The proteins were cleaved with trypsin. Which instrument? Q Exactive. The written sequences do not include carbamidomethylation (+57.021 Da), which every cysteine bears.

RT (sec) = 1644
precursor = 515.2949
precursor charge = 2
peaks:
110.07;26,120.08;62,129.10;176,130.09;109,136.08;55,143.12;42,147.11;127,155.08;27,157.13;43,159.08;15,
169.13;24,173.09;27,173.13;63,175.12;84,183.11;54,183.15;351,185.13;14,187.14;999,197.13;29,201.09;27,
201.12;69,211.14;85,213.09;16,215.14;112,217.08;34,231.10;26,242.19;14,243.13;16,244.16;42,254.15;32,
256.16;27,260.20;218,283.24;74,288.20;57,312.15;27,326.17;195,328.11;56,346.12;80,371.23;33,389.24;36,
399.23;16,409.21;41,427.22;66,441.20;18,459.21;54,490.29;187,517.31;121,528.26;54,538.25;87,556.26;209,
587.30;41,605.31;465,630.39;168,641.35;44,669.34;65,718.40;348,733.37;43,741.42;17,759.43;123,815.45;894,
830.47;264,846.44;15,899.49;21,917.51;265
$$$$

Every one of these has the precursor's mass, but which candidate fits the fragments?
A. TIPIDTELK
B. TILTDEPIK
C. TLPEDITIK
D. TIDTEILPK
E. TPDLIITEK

TIPIDTELK, option A. Ion types: b and y; matched: 9 for A, 4 for B, 7 for C, 4 for D and 3 for E.

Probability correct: 99%
Ion assignments: 147.11 (y1); 260.20 (y2); 389.24 (y3); 490.29 (y4); 605.31 (y5); 718.40 (y6); 815.45 (y7); 215.14 (b2); 641.35 (b6); 129.10 (y1-H2O); 130.09 (y1-NH3); 242.19 (y2-H2O); 371.23 (y3-H2O); 587.30 (y5-H2O); 399.23 (y7-H2O^2); 197.13 (b2-H2O); 187.14 (a2); 183.15 (internal IP-CO); 211.14 (internal IP); 213.09 (internal TE-H2O); 217.08 (internal DT); 231.10 (internal TE); 243.13 (internal EL); 326.17 (internal PID); 328.11 (internal DTE-H2O); 346.12 (internal DTE); 427.22 (internal PIDT); 459.21 (internal IDTE); 556.26 (internal PIDTE); 669.34 (internal PIDTEL)